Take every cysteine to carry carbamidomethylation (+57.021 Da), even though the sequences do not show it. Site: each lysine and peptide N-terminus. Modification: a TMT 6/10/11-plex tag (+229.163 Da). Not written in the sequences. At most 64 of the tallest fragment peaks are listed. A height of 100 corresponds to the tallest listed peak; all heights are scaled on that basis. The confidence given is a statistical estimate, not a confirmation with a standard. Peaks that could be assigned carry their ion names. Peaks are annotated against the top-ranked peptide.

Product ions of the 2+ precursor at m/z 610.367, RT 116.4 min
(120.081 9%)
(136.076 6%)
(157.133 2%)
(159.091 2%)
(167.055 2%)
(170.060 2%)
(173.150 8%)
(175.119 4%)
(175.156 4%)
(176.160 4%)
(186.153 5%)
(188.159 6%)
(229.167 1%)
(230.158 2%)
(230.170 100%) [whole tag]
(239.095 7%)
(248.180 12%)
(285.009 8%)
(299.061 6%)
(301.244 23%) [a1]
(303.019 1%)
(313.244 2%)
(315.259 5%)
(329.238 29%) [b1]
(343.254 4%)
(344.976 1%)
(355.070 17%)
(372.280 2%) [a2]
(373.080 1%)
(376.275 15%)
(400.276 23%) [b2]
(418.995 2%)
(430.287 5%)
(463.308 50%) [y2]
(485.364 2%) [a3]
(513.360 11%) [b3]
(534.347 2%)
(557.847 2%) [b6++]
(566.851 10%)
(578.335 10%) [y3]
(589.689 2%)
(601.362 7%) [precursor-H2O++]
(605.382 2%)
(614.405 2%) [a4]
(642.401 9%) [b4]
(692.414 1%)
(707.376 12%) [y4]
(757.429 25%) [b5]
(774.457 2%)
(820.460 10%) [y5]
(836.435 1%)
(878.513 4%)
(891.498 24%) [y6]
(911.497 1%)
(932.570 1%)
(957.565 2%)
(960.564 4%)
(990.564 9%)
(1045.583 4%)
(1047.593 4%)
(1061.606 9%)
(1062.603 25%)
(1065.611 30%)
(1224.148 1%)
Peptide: VALEDKS
Certainty: confident, 99%
Mods: only the fixed ones
Formula: C48[13C]8H96N10[15N]2O17
Bond coverage: 6 of 6
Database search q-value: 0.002
Source protein: Probable ATP-dependent RNA helicase DDX52 (DDX52, Q9Y2R4)
Taxon: Homo sapiens

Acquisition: Organism(s): Homo sapiens. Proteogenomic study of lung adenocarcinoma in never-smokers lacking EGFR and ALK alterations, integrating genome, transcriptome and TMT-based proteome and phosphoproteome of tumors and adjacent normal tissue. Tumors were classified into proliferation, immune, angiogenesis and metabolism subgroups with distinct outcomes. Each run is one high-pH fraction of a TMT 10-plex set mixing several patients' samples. Sample details: material: lung tissue; clinical group: never-smoker lung adenocarcinoma without EGFR or ALK alteration; extract: tryptic peptides, high-pH reversed-phase fraction, global proteome; fraction: 17. Proteolysis was carried out with trypsin. Instrument and fragmentation method: Q Exactive, HCD.